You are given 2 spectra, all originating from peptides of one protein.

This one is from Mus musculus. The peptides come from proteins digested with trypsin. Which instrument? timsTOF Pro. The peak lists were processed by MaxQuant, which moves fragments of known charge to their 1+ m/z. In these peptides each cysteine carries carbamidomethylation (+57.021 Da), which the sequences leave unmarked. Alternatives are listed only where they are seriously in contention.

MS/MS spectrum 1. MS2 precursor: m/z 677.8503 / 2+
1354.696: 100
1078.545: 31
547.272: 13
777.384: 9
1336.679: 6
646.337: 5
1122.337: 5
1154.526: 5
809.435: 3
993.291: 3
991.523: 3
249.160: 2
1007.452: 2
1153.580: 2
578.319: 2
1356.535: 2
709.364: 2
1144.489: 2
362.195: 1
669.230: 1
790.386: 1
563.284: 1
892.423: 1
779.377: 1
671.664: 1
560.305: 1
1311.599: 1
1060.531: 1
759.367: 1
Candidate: YISK[+86.0368]MVPTSDK
Probability correct: 90%
Identified fragments:
1354.696: 100 p
1078.545: 31 y9
547.272: 13 y5
777.384: 9 y7
1336.679: 6 ?
646.337: 5 y6
1122.337: 5 ?
1154.526: 5 ?
809.435: 3 ?
993.291: 3 ?
991.523: 3 y8
249.160: 2 a2
1007.452: 2 ?
1153.580: 2 ?
578.319: 2 b4
1356.535: 2 ?
709.364: 2 b5
1144.489: 2 ?
362.195: 1 ?
669.230: 1 ?
790.386: 1 ?
563.284: 1 ?
892.423: 1 ?
779.377: 1 ?
671.664: 1 ?
560.305: 1 b4-H2O
1311.599: 1 ?
1060.531: 1 y9-H2O
759.367: 1 y7-H2O

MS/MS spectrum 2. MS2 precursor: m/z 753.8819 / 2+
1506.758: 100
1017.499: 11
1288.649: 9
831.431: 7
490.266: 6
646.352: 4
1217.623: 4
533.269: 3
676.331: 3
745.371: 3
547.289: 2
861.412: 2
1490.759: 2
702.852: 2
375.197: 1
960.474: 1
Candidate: FAAK[+72.0211]GEGQLSAAER
Probability correct: 90%
Identified fragments:
1506.758: 100 p
1017.499: 11 y10
1288.649: 9 y12
831.431: 7 y8
490.266: 6 b4
646.352: 4 y6
1217.623: 4 y11
533.269: 3 y5
676.331: 3 b6
745.371: 3 p-NH3 2+
547.289: 2 b5
861.412: 2 b8
1490.759: 2 ?
702.852: 2 ?
375.197: 1 y3
960.474: 1 y9

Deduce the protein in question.
Elongation factor 2 (Eef2, P58252).

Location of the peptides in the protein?
FAAKGEGQLSAAER (236-249), YISKMVPTSDK (397-407).

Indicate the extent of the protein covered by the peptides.
Coverage 3% (25/858 residues).